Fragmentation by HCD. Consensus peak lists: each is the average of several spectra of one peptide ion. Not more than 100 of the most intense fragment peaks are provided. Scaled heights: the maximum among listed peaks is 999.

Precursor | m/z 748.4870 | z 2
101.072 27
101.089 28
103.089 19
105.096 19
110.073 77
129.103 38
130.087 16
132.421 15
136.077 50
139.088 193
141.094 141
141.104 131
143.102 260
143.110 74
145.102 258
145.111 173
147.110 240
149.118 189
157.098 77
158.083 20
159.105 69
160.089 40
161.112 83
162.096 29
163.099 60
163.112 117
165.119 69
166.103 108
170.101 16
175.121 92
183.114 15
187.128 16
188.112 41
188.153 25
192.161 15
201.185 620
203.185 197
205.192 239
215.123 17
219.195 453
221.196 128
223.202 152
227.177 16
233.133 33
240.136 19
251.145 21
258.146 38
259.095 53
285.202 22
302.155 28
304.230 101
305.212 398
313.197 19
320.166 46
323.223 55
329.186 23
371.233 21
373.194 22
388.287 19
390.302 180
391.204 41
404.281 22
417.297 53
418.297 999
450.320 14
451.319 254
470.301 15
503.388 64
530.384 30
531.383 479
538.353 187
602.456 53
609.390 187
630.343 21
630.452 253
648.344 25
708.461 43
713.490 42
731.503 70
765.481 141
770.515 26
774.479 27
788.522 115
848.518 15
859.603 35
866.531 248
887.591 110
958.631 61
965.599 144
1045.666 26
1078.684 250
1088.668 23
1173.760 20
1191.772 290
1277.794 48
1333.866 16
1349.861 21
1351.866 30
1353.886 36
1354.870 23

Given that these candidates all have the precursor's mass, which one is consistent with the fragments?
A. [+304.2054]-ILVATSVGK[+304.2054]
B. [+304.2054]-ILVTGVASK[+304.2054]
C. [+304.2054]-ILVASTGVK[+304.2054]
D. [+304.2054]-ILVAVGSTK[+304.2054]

(B)
Matched b and y fragment ions: 8 for A, 16 for B, 10 for C and 8 for D.

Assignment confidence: 0.99
Fragment ions: 451.319 = y1, 538.353 = y2, 609.390 = y3, 708.461 = y4, 765.481 = y5, 866.531 = y6, 965.599 = y7, 1078.684 = y8, 418.297 = b1, 531.383 = b2, 630.452 = b3, 731.503 = b4, 788.522 = b5, 887.591 = b6, 958.631 = b7, 1045.666 = b8, 848.518 = y6-H2O, 713.490 = b4-H2O, 770.515 = b5-H2O, 390.302 = a1, 503.388 = a2, 602.456 = a3, 859.603 = a6, 240.136 = VTG-H2O internal, 258.146 = VTG internal, 329.186 = TGVA internal, 371.233 = LVTG internal, 305.212 = whole tag